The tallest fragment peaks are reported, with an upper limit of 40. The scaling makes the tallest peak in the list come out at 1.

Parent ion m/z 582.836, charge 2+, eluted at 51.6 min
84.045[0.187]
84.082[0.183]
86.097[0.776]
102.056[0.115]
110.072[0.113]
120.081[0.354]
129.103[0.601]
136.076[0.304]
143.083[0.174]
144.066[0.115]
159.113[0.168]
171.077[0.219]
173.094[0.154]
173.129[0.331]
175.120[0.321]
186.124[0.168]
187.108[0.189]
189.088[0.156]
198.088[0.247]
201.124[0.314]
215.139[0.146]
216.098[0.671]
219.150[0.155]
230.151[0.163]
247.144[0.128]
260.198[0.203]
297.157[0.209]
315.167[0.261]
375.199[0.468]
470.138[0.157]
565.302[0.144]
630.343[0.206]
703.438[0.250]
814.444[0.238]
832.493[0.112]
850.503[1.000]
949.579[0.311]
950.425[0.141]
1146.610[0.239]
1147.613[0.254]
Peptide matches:
#1 NTVFVDTKKL (confidence 0.90)
Share of listed intensity explained: 53%
Bonds covered: 4 of 9
Interpreted peaks: 84.082: imm K-NH3; 86.097: imm L/I; 120.081: imm F; 173.129: int(TV-CO); 198.088: b2-H2O; 201.124: int(TV); 216.098: b2; 219.150: int(VF-CO); 230.151: int(TK); 247.144: int(VF); 260.198: y2; 297.157: b3-H2O; 315.167: b3; 703.438: y6; 832.493: y7-H2O; 850.503: y7; 949.579: y8

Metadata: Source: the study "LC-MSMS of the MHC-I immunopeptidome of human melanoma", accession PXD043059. The sample analysed here came from Homo sapiens. Sample conditions: extract: MHC class I immunoprecipitated peptides. Peptides analyzed as is, no protease digest. Instrument for these spectra: orbitrap.